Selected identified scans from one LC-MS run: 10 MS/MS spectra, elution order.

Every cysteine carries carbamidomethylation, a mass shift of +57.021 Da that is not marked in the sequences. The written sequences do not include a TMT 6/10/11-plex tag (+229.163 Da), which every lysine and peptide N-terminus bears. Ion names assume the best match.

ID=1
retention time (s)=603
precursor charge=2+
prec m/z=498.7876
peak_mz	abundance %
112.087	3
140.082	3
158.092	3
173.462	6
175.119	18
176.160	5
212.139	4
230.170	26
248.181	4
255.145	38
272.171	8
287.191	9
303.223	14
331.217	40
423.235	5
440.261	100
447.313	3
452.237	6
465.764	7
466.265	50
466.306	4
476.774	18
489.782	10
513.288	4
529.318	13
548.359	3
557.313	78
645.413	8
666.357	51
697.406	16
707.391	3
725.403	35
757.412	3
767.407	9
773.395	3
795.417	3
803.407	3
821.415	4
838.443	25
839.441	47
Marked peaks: y1 +R at 175.119, y2 +P at 272.171, y4 +PA at 440.261, y6 +PE at 666.357, b1 +T at 331.217, b3 +PE at 557.313, b5 +PA at 725.403, y1-NH3 at 158.092, y2-NH3 at 255.145, y4-NH3 at 423.235, b5-H2O at 707.391, a1 at 303.223, a3 at 529.318, a5 at 697.406, parent-H2O 2+ at 489.782, imm R-NH3 at 112.087, whole tag at 230.170
First choice: TPEPAPR
Confidence: 95%
Theoretical neutral mass: 995.5603 Da
Precursor mass error: +0.4 ppm
Share of listed intensity explained: 67%
Residues the ladder does not order: P2-E3, P4-A5

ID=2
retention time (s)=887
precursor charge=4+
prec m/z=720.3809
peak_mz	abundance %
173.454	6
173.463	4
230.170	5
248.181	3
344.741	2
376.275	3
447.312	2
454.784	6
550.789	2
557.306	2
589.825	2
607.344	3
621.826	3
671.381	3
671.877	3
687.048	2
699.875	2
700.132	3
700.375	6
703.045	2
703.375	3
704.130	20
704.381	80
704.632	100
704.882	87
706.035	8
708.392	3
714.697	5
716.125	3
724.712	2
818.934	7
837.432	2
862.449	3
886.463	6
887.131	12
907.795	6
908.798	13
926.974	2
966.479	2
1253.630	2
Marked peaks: y1 +K at 376.275, y2 +A at 447.312, y3 +C at 607.344, y4 +T at 708.392, y5 +E at 837.432, y6 +E at 966.479, y10 2+ at 818.934, y12 2+ +SE at 926.974, b5 2+ at 557.306, b6 2+ +E at 621.826, parent-CH4SO 4+ at 704.381, parent-NH3 4+ at 716.125, whole tag at 230.170, parent-CH4SO 4+ M+1 at 704.632, parent-CH4SO 4+ M+2 at 704.882
First choice: EKM(+15.99)YSEPKSEEETCAK
Confidence: 90%
Theoretical neutral mass: 2877.4911 Da
Precursor mass error: +1.2 ppm
Share of listed intensity explained: 71%
Organism: Homo sapiens
Residues the ladder does not order: E1-Y4, P7-E10

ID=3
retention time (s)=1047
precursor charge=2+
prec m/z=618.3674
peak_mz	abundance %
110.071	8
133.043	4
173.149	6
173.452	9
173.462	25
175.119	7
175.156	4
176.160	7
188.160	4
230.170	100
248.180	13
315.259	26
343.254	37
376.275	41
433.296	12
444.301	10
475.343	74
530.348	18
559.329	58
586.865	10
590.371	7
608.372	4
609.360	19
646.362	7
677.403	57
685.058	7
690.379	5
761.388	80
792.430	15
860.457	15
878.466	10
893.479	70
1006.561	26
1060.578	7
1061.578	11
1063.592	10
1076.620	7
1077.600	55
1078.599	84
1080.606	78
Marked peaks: y1 +K at 376.275, y2 +V at 475.343, y3 +D at 590.371, y4 +S at 677.403, y5 +D at 792.430, y6 +T at 893.479, b1 +I at 343.254, b2 +T at 444.301, b3 +D at 559.329, b4 +S at 646.362, b5 +D at 761.388, b6 +V at 860.457, a1 at 315.259, parent-H2O 2+ at 609.360, whole tag at 230.170
First choice: ITDSDVK
Confidence: 99%
Theoretical neutral mass: 1234.7175 Da
Precursor mass error: +2.3 ppm
Share of listed intensity explained: 59%
Organism: Homo sapiens
Residues the ladder does not order: none

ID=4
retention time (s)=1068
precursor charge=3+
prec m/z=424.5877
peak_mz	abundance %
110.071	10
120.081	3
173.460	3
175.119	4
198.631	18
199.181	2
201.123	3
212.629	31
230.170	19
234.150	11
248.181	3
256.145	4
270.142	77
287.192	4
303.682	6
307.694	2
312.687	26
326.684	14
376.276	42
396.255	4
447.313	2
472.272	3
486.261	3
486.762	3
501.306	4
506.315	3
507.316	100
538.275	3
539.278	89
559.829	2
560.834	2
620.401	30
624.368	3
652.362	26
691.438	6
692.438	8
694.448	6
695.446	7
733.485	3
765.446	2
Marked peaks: y1 +K at 376.276, y2 +M at 507.316, y3 +I at 620.401, y4 +L at 733.485, b1 +G at 287.192, b2 2+ +H at 212.629, b3 +D at 539.278, b3 2+ at 270.142, b4 +L at 652.362, b4 2+ at 326.684, b5 +I at 765.446, a2 at 396.255, a4 at 624.368, imm H at 110.071, whole tag at 230.170
First choice: GHDLIMK
Confidence: 90%
Theoretical neutral mass: 1270.7473 Da
Precursor mass error: -4.8 ppm
Share of listed intensity explained: 77%
Organism: Homo sapiens
Residues the ladder does not order: none

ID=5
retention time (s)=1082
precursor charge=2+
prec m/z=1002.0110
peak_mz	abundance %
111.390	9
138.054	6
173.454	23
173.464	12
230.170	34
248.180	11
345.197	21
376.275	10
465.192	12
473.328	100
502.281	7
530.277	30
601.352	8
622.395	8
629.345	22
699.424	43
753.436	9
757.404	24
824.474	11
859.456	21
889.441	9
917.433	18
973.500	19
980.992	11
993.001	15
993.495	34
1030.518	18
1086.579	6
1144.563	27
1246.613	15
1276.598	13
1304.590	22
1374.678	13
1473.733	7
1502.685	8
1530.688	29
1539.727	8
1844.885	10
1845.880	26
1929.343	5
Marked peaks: y1 +K at 376.275, y2 +P at 473.328, y4 +PE at 699.424, y5 +C at 859.456, y6 +N at 973.500, y7 +L at 1086.579, y8 +C at 1246.613, y9 +Q at 1374.678, y10 +V at 1473.733, b1 +D at 345.197, b3 +GQ at 530.277, b4 +V at 629.345, b5 +Q at 757.404, b6 +C at 917.433, b7 +L at 1030.518, b8 +N at 1144.563, b9 +C at 1304.590, b11 +PE at 1530.688, a3 at 502.281, a4 at 601.352, a6 at 889.441, a9 at 1276.598, a11 at 1502.685, parent-H2O 2+ at 993.001, parent-NH3 2+ at 993.495, whole tag at 230.170
First choice: DGQVQCLNCPEPK
Confidence: 99%
Theoretical neutral mass: 2002.0018 Da
Precursor mass error: +2.8 ppm
Share of listed intensity explained: 78%
Organism: Homo sapiens
Residues the ladder does not order: G2-Q3, P10-E11

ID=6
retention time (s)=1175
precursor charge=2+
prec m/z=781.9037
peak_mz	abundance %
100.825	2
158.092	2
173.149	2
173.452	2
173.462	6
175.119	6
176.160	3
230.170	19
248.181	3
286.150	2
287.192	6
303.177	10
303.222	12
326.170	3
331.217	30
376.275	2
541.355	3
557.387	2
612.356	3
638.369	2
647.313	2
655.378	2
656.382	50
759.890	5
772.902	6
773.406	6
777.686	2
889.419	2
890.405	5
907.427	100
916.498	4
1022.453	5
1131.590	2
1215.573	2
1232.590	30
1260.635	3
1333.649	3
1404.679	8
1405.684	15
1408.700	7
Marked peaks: y1 +R at 175.119, y2 +Q at 303.177, y5 +SQE at 647.313, y7 +PY at 907.427, y8 +D at 1022.453, y10 +PL at 1232.590, b1 +T at 331.217, b3 +PL at 541.355, b4 +D at 656.382, b6 +PY at 916.498, b8 +SQ at 1131.590, b9 +E at 1260.635, y1-NH3 at 158.092, y2-NH3 at 286.150, y7-H2O at 889.419, y7-NH3 at 890.405, y10-NH3 at 1215.573, b4-H2O at 638.369, a1 at 303.222, parent-H2O 2+ at 772.902, int(PLD) at 326.170, whole tag at 230.170, parent-H2O 2+ M+1 at 773.406
First choice: TPLDPYSQEQR
Confidence: 99%
Theoretical neutral mass: 1561.7939 Da
Precursor mass error: -0.7 ppm
Share of listed intensity explained: 81%
Organism: Homo sapiens
Residues the ladder does not order: P2-L3, P5-Y6, S7-Q8

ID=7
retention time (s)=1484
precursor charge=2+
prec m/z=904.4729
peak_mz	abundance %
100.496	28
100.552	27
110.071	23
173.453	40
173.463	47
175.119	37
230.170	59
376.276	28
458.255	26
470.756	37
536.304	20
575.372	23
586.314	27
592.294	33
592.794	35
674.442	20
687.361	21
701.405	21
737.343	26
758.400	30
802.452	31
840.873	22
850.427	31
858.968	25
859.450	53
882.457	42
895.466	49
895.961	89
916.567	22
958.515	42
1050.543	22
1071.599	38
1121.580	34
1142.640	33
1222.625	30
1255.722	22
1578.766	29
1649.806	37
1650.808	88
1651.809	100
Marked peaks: y1 +R at 175.119, y6 at 737.343, y7 +I at 850.427, y9 +TV at 1050.543, y10 +A at 1121.580, y11 +T at 1222.625, b3 +GGN at 458.255, b4 +Q at 586.314, b5 +T at 687.361, b6 +A at 758.400, b7 +T at 859.450, b8 +V at 958.515, b9 +I at 1071.599, b10 +A at 1142.640, b11 +L at 1255.722, parent-H2O 2+ at 895.466, parent-NH3 2+ at 895.961, whole tag at 230.170
First choice: GGNQTATVIALCSMR
Confidence: 99%
Theoretical neutral mass: 1806.9283 Da
Precursor mass error: +1.6 ppm
Share of listed intensity explained: 46%
Organism: Homo sapiens
Residues the ladder does not order: G1-N3, C12-M14

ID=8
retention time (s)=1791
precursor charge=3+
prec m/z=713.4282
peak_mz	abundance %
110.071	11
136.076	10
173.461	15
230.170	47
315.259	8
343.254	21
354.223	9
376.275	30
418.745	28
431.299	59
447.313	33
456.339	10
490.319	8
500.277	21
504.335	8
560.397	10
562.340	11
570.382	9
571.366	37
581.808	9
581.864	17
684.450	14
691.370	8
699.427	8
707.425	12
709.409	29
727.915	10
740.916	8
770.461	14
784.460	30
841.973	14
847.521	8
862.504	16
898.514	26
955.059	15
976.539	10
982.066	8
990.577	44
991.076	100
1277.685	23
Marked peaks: y1 +K at 376.275, y2 +Q at 504.335, y3 2+ +K at 431.299, y6 2+ +SVD at 581.864, y8 2+ +YE at 727.915, y9 2+ +L at 784.460, y10 2+ +D at 841.973, y11 2+ +L at 898.514, b1 +L at 343.254, b2 +L at 456.339, b3 +D at 571.366, b4 +L at 684.450, b5 +Y at 847.521, b9 at 1277.685, a1 at 315.259, parent-H2O 3+ at 707.425, imm Y at 136.076, whole tag at 230.170
First choice: LLDLYESVDKQK
Confidence: 99%
Theoretical neutral mass: 2137.2603 Da
Precursor mass error: +1.2 ppm
Share of listed intensity explained: 47%
Organism: Homo sapiens
Residues the ladder does not order: S7-D9

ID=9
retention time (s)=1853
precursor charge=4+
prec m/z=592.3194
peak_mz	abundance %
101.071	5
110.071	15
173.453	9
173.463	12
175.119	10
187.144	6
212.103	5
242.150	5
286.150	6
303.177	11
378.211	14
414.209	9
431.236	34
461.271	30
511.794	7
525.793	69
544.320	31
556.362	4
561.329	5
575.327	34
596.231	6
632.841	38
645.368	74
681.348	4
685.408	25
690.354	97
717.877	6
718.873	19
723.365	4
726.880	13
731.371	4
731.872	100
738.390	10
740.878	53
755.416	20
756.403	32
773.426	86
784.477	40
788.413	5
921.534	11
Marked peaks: y1 +R at 175.119, y2 +Q at 303.177, y3 +Q at 431.236, y4 +L at 544.320, y5 +T at 645.368, y6 +Q at 773.426, y12 2+ at 723.365, b3 +LVN at 556.362, b4 +E at 685.408, b5 +V at 784.477, b6 +H at 921.534, b6 2+ at 461.271, b7 2+ +E at 525.793, b8 2+ +V at 575.327, b9 2+ +D at 632.841, b10 2+ +D at 690.354, b11 2+ +T at 740.878, y2-NH3 at 286.150, y3-NH3 at 414.209, y6-H2O at 755.416, y6-NH3 at 756.403, y6-H2O 2+ at 378.211, b10-H2O 2+ at 681.348, b11-H2O 2+ at 731.872, b12-H2O 2+ at 788.413, int(IQ) at 242.150, imm Q at 101.071, imm H at 110.071
First choice: LVNEVHEVDDTIQTLQQR
Confidence: 99%
Theoretical neutral mass: 2365.2440 Da
Precursor mass error: +1.9 ppm
Share of listed intensity explained: 89%
Organism: Homo sapiens
Residues the ladder does not order: L1-N3

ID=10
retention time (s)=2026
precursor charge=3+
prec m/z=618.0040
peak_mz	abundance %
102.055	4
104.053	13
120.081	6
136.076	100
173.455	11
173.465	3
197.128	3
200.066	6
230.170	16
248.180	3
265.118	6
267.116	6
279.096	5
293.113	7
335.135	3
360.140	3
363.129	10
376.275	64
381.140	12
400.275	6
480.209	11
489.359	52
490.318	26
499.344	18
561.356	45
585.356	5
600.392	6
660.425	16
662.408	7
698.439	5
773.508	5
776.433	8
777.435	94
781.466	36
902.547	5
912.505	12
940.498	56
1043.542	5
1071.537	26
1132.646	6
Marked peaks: y1 +K at 376.275, y2 +L at 489.359, y4 +YE at 781.466, y5 +M at 912.505, b2 +GL at 400.275, b3 +V at 499.344, b4 +Y at 662.408, b5 +D at 777.435, b6 +Y at 940.498, b7 +M at 1071.537, y3-H2O at 600.392, a7 at 1043.542, int(YE-CO) at 265.118, int(YD) at 279.096, int(YE) at 293.113, imm E at 102.055, imm M at 104.053, imm Y at 136.076, whole tag at 230.170
First choice: GLVYDYMYELK
Confidence: 99%
Theoretical neutral mass: 1850.9894 Da
Precursor mass error: +0.4 ppm
Share of listed intensity explained: 73%
Organism: Homo sapiens
Residues the ladder does not order: G1-L2, Y8-E9

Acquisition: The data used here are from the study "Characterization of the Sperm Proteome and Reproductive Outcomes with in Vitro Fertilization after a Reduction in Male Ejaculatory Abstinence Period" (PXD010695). Taxonomy: Homo sapiens. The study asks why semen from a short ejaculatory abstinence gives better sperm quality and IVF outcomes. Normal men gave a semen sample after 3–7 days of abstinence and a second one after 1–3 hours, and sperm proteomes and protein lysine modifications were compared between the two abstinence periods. Experimental condition: material: sperm from semen; clinical group: normal. Cleaved with trypsin. Instrument and fragmentation method: Orbitrap Fusion, HCD.